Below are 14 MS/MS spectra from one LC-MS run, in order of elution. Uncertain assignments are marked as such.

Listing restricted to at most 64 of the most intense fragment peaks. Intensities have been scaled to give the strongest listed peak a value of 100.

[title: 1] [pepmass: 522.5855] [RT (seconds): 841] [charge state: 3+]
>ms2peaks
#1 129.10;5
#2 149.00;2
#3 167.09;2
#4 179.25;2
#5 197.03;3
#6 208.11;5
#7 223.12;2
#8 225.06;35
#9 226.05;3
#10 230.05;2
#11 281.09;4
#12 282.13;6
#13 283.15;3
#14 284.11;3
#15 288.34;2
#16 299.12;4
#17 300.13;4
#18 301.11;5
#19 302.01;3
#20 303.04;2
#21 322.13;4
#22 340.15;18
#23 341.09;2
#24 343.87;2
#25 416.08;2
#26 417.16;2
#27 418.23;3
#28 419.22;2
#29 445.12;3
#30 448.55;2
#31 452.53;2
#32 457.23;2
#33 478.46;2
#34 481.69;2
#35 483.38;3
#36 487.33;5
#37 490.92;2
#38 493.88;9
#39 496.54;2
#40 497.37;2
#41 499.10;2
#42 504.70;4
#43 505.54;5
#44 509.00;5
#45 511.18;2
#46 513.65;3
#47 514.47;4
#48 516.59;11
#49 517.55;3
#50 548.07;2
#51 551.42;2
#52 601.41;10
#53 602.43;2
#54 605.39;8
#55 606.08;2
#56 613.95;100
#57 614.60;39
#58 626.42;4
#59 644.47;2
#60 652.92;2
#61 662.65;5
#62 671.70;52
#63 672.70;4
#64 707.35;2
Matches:
1. SHDPLGRSDGGPASGR - low, 45%
2. SHDPIGRSDGGPASGR - low, 45%
Matched peaks under the best match: y5+ = 487.33 | y7+ = 601.41 | y13++ = 613.95 | y14++ = 671.70 | y15+++ = 493.88 | b2+ = 225.06 | b3+ = 340.15 | precursor-H2O+++ = 516.59 | y7+ M+1 = 602.43

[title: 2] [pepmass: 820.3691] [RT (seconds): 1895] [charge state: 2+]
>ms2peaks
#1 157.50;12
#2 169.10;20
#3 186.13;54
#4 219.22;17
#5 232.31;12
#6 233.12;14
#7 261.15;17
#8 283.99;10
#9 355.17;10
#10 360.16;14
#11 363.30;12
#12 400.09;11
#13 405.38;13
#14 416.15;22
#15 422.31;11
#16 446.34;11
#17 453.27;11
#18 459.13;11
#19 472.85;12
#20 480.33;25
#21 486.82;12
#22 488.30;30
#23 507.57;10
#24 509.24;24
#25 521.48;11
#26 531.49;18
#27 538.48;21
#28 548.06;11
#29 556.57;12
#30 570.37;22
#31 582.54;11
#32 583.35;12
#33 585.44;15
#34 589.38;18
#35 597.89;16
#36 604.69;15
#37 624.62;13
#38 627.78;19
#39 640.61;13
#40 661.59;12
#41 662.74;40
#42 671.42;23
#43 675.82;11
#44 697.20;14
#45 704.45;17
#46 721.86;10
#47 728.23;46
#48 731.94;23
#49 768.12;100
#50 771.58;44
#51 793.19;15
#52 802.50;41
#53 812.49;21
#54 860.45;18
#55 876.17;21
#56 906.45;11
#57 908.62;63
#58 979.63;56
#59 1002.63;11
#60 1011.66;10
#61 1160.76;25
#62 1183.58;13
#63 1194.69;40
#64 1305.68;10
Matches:
1. GQMESGAAHYQTFGR - high, 99%
Calculated mass: 1638.7209 Da
Matched peaks: y2+ = 232.31 | y4+ = 480.33 | y6+ = 771.58 | y7+ = 908.62 | y8+ = 979.63 | y11+ = 1194.69 | y11++ = 597.89 | y12++ = 662.74 | y13++ = 728.23 | b2+ = 186.13 | b4+ = 446.34 | b11+ = 1160.76 | y12-H2O+ = 1305.68 | b2-NH3+ = 169.10

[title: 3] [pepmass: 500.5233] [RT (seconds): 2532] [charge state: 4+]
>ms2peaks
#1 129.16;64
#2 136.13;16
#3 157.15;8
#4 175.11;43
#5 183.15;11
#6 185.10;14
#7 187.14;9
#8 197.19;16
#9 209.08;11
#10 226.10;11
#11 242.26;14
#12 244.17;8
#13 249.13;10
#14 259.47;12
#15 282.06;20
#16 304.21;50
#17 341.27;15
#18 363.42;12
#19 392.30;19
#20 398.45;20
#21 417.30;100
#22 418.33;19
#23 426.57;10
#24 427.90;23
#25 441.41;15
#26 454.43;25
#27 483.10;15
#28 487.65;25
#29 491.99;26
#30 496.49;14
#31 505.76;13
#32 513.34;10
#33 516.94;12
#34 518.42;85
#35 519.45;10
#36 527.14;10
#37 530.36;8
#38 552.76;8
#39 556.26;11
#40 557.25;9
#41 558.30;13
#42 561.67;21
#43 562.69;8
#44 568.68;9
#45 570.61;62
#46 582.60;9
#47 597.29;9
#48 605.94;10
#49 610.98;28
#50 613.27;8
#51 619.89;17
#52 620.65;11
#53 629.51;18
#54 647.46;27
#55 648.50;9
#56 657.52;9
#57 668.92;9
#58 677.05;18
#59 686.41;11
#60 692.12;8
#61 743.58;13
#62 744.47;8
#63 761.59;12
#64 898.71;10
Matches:
1. KLVLKPSDEEVNETLER - high, 99%
Calculated mass: 1998.0633 Da | Source protein: Trigger factor (tig, A9W5F4)
Matched peaks: y1+ = 175.11 | y2+ = 304.21 | y3+ = 417.30 | y4+ = 518.42 | y5+ = 647.46 | b2+ = 242.26 | b3+ = 341.27 | b4+ = 454.43 | b8++ = 441.41 | b9++ = 505.76 | b10++ = 570.61 | b11++ = 619.89 | b12++ = 677.05 | y1-H2O+ = 157.15 | y3+ M+1 = 418.33 | y4+ M+1 = 519.45 | y5+ M+1 = 648.50

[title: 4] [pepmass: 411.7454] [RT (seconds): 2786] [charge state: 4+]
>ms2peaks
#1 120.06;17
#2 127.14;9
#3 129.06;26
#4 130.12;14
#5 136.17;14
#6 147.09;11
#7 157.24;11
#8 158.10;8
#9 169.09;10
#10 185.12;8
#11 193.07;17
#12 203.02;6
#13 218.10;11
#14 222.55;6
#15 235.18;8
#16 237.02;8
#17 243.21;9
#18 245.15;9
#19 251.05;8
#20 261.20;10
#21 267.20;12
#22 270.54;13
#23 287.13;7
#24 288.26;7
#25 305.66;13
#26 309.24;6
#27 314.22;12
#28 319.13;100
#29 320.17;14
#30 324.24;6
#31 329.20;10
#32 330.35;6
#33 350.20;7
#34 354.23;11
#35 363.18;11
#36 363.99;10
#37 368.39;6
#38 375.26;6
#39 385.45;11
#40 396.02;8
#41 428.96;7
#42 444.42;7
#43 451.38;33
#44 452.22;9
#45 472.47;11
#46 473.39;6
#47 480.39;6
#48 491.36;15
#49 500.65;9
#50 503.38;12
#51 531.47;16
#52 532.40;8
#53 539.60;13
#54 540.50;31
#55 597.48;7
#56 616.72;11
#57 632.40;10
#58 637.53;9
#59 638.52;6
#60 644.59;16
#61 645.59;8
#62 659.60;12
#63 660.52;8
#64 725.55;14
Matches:
1. FRVGALVGGKDAAALAK - high, 99%
Calculated mass: 1642.9519 Da
Matched peaks: y1+ = 147.09 | y7+ = 659.60 | y10++ = 451.38 | b5+ = 531.47 | b6+ = 644.59 | b7-H2O+ = 725.55 | b5+ M+1 = 532.40 | b6+ M+1 = 645.59

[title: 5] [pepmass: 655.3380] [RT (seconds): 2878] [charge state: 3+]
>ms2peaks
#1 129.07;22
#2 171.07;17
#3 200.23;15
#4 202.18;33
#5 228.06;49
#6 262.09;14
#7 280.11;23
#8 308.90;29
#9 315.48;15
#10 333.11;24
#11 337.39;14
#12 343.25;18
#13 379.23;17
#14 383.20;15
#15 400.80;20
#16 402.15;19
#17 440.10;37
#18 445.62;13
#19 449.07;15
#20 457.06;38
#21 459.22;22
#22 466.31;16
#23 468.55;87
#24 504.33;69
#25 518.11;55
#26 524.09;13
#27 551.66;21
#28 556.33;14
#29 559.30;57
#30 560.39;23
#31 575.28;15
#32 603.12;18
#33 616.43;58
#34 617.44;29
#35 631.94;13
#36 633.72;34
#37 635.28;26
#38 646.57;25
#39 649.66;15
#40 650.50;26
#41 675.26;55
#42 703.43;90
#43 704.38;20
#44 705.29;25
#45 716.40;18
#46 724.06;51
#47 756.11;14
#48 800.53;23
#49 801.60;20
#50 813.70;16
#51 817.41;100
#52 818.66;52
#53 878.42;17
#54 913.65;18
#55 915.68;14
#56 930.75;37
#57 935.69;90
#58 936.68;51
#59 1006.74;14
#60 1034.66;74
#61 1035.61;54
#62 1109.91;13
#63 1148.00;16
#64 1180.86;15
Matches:
1. RPVFYTGGGVINSGPEASR - high, 99%
Calculated mass: 1962.9912 Da
Matched peaks: y2+ = 262.09 | y3+ = 333.11 | y5+ = 559.30 | y6+ = 616.43 | y6++ = 308.90 | y7+ = 703.43 | y8+ = 817.41 | y9+ = 930.75 | b8+ = 878.42 | b8++ = 440.10 | b9+ = 935.69 | b9++ = 468.55 | b10+ = 1034.66 | b10++ = 518.11 | b13++ = 675.26 | y8-NH3+ = 800.53 | a1+ = 129.07 | precursor-H2O+++ = 649.66 | y5+ M+1 = 560.39 | y6+ M+1 = 617.44 | y7+ M+1 = 704.38 | b9+ M+1 = 936.68 | b10+ M+1 = 1035.61

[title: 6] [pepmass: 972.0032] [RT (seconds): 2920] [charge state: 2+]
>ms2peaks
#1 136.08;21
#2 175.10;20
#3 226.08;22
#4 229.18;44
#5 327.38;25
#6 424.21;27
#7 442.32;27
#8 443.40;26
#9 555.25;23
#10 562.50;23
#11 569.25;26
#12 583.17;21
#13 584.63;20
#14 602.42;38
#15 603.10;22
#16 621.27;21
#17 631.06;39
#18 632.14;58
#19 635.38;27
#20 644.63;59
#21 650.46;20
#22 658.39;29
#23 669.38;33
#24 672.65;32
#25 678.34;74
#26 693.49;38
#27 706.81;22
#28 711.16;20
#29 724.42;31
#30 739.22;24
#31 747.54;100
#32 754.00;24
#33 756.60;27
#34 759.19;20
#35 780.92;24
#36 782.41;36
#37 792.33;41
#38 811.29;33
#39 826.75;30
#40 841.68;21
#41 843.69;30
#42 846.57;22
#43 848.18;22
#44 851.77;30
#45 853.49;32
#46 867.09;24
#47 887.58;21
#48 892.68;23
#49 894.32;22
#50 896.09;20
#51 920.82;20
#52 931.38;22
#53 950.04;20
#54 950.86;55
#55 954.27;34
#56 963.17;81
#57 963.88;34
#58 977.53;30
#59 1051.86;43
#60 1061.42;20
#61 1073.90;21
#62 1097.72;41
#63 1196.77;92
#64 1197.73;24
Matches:
1. ATGVRFDVPPATEGPTTAR - fairly high, 90%
Calculated mass: 1941.9908 Da | Source protein: Adenosine kinase (BK022_13395, A0A1S1P509)
Matched peaks: y1+ = 175.10 | y6+ = 602.42 | y11+ = 1097.72 | y12+ = 1196.77 | b7+ = 747.54 | b8+ = 846.57 | precursor-H2O++ = 963.17 | y12+ M+1 = 1197.73

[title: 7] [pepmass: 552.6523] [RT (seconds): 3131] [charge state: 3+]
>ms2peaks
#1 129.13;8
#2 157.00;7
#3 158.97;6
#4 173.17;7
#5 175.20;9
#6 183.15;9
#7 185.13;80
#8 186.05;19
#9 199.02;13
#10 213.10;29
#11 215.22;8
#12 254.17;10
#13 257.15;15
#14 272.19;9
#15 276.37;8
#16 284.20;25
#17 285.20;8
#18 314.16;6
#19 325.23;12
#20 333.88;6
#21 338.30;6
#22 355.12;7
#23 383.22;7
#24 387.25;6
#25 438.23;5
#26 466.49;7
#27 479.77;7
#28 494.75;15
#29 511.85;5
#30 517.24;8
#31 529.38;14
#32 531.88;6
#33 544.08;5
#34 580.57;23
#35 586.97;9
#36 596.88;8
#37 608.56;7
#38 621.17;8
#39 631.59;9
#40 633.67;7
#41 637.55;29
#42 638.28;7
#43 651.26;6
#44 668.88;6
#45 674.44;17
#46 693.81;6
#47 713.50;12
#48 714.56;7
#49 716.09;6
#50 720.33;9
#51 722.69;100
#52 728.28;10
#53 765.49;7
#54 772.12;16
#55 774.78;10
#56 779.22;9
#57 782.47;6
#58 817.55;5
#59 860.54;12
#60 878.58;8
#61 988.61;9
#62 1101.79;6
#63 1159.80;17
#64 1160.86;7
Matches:
1. VLAVTALGASVGQAKDR - high, 99%
Calculated mass: 1654.9366 Da | Source protein: Phosphoribosylamine--glycine ligase (purD, A0AAX3WDQ7)
Matched peaks: y1+ = 175.20 | y6+ = 674.44 | y7++ = 387.25 | y8+ = 860.54 | y10+ = 988.61 | y10++ = 494.75 | y11+ = 1101.79 | y12++ = 586.97 | y13++ = 637.55 | y15++ = 722.69 | y16++ = 779.22 | b2+ = 213.10 | b3+ = 284.20 | b4+ = 383.22 | y2-H2O+ = 272.19 | y15-H2O++ = 713.50 | a2+ = 185.13

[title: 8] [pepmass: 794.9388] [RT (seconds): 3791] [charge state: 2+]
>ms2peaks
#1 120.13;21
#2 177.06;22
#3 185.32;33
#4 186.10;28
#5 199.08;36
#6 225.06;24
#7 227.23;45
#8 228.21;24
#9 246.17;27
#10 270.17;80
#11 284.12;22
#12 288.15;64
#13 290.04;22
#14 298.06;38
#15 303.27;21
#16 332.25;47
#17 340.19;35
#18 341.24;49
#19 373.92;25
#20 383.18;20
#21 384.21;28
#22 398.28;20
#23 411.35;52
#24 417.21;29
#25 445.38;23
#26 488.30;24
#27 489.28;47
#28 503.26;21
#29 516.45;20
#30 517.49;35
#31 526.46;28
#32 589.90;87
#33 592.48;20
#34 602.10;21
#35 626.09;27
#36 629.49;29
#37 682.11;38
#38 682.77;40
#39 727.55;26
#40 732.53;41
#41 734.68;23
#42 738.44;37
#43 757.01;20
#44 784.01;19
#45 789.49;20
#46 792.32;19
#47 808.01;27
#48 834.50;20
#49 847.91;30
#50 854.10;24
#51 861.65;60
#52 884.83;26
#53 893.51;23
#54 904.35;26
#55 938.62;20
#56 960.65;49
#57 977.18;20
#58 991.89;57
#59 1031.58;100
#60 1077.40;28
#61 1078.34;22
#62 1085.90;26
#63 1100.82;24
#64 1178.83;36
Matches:
1. LLLAFAVEKDGEAGR - high, 99%
Calculated mass: 1587.8621 Da | Source protein: Chaperone protein ClpB (clpB, B7L2I0)
Matched peaks: y3+ = 303.27 | y5+ = 489.28 | y7+ = 732.53 | y8+ = 861.65 | y9+ = 960.65 | y10+ = 1031.58 | y10++ = 516.45 | y11+ = 1178.83 | y11++ = 589.90 | y13++ = 682.11 | y14++ = 738.44 | b2+ = 227.23 | b3+ = 340.19 | b4+ = 411.35 | b6+ = 629.49 | b10+ = 1100.82 | a2+ = 199.08 | F immonium = 120.13

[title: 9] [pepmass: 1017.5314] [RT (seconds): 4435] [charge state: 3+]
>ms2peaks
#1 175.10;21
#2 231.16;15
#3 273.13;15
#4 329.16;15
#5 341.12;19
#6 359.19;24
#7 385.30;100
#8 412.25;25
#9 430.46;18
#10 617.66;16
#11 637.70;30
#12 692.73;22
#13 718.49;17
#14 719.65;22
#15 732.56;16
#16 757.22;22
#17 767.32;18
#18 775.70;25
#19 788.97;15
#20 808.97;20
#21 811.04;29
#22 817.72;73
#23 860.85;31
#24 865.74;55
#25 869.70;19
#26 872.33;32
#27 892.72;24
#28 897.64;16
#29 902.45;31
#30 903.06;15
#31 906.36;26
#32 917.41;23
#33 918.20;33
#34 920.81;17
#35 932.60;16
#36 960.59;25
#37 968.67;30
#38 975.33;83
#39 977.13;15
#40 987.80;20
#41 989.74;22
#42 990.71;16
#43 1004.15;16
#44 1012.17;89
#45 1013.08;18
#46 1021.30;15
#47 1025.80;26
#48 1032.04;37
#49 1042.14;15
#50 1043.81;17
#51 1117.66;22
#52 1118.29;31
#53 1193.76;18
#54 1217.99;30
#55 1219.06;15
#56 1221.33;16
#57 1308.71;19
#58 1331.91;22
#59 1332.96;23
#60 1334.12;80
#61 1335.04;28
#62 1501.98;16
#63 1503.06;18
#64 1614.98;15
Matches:
1. RIDPETGQAGPADKLAVNDIGDVTLTLDR - high, 99%
Calculated mass: 3049.5680 Da | Source protein: Sulfate adenylyltransferase subunit 1 (cysN, A9W4X1)
Matched peaks: y1+ = 175.10 | y5+ = 617.66 | y6+ = 718.49 | y7+ = 817.72 | y8+ = 932.60 | y9+ = 989.74 | y12+ = 1331.91 | y14+ = 1501.98 | y15+ = 1614.98 | y16++ = 872.33 | y20++ = 1042.14 | y26++ = 1334.12 | b8+ = 897.64 | b9+ = 968.67 | b10+ = 1025.80 | b12+ = 1193.76 | b13+ = 1308.71 | b15++ = 775.70 | b16++ = 811.04 | b17++ = 860.85 | b19++ = 975.33 | b22++ = 1117.66 | y17-H2O++ = 920.81 | a8+ = 869.70 | b3+ or b7++ = 385.30 | b24++ or y11+ = 1217.99 | y9+ M+1 = 990.71 | y12+ M+1 = 1332.96 | y14+ M+1 = 1503.06

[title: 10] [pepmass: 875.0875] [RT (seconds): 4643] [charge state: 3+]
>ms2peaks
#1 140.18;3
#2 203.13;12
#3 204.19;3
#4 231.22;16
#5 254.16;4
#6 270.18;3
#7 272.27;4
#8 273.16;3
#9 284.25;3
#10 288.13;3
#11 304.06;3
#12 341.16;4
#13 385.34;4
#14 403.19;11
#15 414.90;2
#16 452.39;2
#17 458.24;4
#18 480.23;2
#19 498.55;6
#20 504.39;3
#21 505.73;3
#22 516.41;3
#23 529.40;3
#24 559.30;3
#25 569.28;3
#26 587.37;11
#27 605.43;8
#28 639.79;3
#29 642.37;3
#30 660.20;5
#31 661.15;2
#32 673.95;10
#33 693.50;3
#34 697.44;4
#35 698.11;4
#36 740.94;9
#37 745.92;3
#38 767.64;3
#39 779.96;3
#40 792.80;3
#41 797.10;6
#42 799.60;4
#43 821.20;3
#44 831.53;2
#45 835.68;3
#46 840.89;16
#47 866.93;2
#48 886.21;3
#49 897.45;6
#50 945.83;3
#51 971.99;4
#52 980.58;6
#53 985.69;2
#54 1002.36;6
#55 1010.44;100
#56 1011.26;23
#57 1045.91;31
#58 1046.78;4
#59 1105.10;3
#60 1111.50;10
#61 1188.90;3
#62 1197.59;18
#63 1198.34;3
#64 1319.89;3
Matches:
1. TEGDMAPEISLENQRPAEFVFSR - fairly high, 90%
Calculated mass: 2622.2384 Da | Source protein: Adenosyl-hopene transferase HpnH (hpnH, A0A1S1P3Y7)
Matched peaks: y13++ = 797.10 | y14++ = 840.89 | y17++ = 1010.44 | y17+++ = 673.95 | y18++ = 1045.91 | y19++ = 1111.50 | b2+ = 231.22 | b3+ = 288.13 | b4+ = 403.19 | b6+ = 605.43 | b3-H2O+ = 270.18 | b6-H2O+ = 587.37 | a2+ = 203.13

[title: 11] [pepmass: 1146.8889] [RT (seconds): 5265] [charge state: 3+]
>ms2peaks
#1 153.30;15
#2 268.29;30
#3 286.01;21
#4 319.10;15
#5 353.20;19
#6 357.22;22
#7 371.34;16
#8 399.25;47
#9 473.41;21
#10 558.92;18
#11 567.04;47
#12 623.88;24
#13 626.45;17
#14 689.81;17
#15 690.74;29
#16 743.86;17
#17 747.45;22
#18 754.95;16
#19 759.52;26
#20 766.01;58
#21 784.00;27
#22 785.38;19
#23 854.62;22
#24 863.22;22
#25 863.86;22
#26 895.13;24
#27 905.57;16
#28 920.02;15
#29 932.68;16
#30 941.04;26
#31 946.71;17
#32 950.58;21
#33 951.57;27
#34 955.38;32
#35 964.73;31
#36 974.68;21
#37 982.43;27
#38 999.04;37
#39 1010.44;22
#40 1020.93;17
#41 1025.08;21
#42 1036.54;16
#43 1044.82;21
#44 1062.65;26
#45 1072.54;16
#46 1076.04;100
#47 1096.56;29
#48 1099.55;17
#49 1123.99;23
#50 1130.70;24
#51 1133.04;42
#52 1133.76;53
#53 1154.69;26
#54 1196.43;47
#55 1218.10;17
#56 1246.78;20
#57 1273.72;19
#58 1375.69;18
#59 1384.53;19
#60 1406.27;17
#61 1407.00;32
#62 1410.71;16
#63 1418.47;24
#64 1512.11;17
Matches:
1. VEGLAC[Carbamidomethyl]PPAFVTHESEIAPVAMPGTDGAWATTR - fairly high, 90%
Calculated mass: 3437.6384 Da | Source protein: (S)-ureidoglycine aminohydrolase (KEC54_09920, A0AAX3WK55)
Matched peaks: y6++ = 353.20 | y11++ = 567.04 | y15++ = 766.01 | b3+ = 286.01 | b4+ = 399.25 | b14++ = 754.95 | b16++ = 863.22 | b18++ = 955.38

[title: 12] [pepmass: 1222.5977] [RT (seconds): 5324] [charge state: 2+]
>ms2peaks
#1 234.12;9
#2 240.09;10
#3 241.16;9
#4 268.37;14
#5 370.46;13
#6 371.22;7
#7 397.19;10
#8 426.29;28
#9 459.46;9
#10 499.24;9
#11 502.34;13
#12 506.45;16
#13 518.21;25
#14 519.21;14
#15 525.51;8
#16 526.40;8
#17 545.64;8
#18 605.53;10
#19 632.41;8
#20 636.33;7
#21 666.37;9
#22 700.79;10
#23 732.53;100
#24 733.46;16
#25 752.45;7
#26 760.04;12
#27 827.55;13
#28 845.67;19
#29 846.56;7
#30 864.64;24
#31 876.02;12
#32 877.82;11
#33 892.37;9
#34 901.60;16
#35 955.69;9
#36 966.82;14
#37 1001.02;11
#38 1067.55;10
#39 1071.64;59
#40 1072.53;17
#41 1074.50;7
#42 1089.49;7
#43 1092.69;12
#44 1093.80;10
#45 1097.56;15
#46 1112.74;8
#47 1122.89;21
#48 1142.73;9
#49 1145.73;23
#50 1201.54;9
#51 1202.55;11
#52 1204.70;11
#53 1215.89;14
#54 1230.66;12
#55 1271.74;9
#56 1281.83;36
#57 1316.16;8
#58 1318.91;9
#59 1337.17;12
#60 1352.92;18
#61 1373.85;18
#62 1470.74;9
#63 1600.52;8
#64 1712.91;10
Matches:
1. LGTDASGFDLDAPLPEIPESNASK - fairly high, 90%
Calculated mass: 2443.1755 Da | Source protein: LLM class flavin-dependent oxidoreductase (KEC54_17265, A0AAX3W9R9)
Matched peaks: y5+ = 506.45 | y7+ = 732.53 | y8+ = 845.67 | y10+ = 1071.64 | y12+ = 1281.83 | y13+ = 1352.92 | b9+ = 864.64 | b11+ = 1092.69 | b14+ = 1373.85 | b15+ = 1470.74 | b17+ = 1712.91 | y8-H2O+ = 827.55 | y12-H2O++ = 632.41 | b11-H2O+ = 1074.50 | b12-H2O+ = 1145.73 | y7+ M+1 = 733.46 | y10+ M+1 = 1072.53 | b11+ M+1 = 1093.80

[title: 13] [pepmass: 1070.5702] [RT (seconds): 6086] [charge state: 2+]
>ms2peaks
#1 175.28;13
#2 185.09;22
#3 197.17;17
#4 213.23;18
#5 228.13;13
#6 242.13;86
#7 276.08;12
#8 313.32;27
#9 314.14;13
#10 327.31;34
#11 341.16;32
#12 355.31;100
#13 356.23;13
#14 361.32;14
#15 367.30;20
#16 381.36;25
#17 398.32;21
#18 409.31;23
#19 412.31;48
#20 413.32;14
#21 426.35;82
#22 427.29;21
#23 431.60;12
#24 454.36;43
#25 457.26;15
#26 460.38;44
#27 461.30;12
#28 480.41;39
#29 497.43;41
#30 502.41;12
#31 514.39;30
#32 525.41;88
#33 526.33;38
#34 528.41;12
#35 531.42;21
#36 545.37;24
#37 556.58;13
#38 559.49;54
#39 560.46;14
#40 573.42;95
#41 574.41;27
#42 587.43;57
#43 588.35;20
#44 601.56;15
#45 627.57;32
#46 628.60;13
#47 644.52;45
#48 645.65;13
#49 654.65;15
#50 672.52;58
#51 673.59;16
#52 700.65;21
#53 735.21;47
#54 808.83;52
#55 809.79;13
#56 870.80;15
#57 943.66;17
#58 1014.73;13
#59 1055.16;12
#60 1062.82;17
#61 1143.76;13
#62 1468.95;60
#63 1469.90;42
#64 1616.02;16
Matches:
1. GALLVAFPDIEAGADLPESVR - high, 99%
Calculated mass: 2139.1212 Da | Source protein: Serine hydrolase family protein (KEC54_10140, A0A2N9AU16)
Matched peaks: y1+ = 175.28 | y3+ = 361.32 | y5+ = 587.43 | y6+ = 700.65 | y9+ = 943.66 | y10+ = 1014.73 | y11+ = 1143.76 | y14+ = 1468.95 | y14++ = 735.21 | y15++ = 808.83 | b3+ = 242.13 | b4+ = 355.31 | b5+ = 454.36 | b6+ = 525.41 | b7+ = 672.52 | a4+ = 327.31 | a5+ = 426.35 | a6+ = 497.43 | a7+ = 644.52 | b4+ M+1 = 356.23 | b6+ M+1 = 526.33 | y5+ M+1 = 588.35 | b7+ M+1 = 673.59 | y14+ M+1 = 1469.90

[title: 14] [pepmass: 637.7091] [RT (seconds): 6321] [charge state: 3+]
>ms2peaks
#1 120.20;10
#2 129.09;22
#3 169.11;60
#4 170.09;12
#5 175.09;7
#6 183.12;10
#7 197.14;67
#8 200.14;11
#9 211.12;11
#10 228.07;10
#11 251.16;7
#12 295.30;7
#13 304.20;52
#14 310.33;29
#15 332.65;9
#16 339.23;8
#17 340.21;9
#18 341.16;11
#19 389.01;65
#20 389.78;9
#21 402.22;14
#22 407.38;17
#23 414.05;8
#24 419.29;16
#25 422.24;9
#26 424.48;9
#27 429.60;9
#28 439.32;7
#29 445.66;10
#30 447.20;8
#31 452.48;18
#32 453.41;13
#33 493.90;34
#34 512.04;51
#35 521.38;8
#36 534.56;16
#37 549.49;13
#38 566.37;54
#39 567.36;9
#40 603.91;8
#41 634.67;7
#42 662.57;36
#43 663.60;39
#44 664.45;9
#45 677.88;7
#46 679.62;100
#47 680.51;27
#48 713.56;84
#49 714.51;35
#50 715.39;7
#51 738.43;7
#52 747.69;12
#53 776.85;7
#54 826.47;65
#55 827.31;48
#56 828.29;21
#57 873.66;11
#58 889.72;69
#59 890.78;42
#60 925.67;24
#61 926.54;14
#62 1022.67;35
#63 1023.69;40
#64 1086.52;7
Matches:
1. NLKPLLPLPVLFFDER - high, 99%
Calculated mass: 1910.1030 Da
Matched peaks: y1+ = 175.09 | y2+ = 304.20 | y3+ = 419.29 | y4+ = 566.37 | y5+ = 713.56 | y6+ = 826.47 | y6++ = 414.05 | y7+ = 925.67 | y8+ = 1022.67 | y8++ = 512.04 | b2+ = 228.07 | b6+ = 679.62 | b6++ = 340.21 | b7+ = 776.85 | b7++ = 389.01 | b8+ = 889.72 | b8++ = 445.66 | b9++ = 493.90 | y3-NH3+ = 402.22 | b3-NH3+ = 339.23 | b6-NH3+ = 662.57 | b10-H2O++ = 534.56 | a2+ = 200.14 | b5-NH3+ or y4-NH3+ = 549.49 | F immonium = 120.20 | y4+ M+1 = 567.36 | b6+ M+1 = 680.51 | y5+ M+1 = 714.51 | b8+ M+1 = 890.78 | y7+ M+1 = 926.54

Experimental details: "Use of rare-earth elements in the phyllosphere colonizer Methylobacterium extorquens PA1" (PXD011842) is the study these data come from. Source species: Methylorubrum extorquens PA1. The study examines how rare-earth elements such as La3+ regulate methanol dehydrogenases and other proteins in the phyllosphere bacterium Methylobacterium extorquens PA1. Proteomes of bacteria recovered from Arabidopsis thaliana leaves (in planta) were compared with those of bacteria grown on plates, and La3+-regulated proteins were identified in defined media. Recorded for this sample: strain: PA1; material: bacterial cells. The proteins had been digested by trypsin. The measurements used Orbitrap Fusion as the mass spectrometer and HCD for fragmentation. Fragment masses are of low resolution, good to about 0.5 m/z.